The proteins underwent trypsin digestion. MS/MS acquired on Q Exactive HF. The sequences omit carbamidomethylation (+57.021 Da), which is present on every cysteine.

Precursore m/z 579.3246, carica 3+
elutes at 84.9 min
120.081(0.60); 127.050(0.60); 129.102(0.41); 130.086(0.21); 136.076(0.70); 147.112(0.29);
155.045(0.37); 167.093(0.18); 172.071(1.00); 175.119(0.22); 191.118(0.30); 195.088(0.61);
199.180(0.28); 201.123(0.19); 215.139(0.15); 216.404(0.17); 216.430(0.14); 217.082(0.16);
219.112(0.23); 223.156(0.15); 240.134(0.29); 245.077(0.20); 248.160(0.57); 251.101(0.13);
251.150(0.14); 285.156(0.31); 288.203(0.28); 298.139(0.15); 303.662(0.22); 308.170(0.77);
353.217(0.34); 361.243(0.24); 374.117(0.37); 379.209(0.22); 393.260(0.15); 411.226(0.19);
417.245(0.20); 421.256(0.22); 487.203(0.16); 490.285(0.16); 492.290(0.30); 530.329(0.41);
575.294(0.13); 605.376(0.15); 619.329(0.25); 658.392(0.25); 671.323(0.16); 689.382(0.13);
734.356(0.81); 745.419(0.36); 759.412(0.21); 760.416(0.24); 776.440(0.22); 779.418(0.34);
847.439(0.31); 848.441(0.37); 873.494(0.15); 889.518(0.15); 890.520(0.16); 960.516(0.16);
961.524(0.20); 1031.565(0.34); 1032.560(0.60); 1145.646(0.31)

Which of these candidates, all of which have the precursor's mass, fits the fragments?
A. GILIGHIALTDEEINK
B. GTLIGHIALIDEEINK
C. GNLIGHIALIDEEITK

Option C, GNLIGHIALIDEEITK. Matched b and y ions stand at 1 for A, 1 for B and 13 for C.

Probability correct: 99%
Fragment ions: 147.112 is y1; 248.160 is y2; 361.243 is y3; 490.285 is y4; 619.329 is y5; 734.356 is y6; 847.439 is y7; 960.516 is y8; 1031.565 is y9; 172.071 is b2; 285.156 is b3; 776.440 is b8; 889.518 is b9; 129.102 is y1-H2O; 130.086 is y1-NH3; 155.045 is b2-NH3; 575.294 is b6-NH3; 759.412 is b8-NH3; 308.170 is int(IGH); 374.117 is int(DEE); 379.209 is int(GHIA); 421.256 is int(LIGH); 487.203 is int(IDEE); 890.520 is b9 iso1; 961.524 is y8 iso1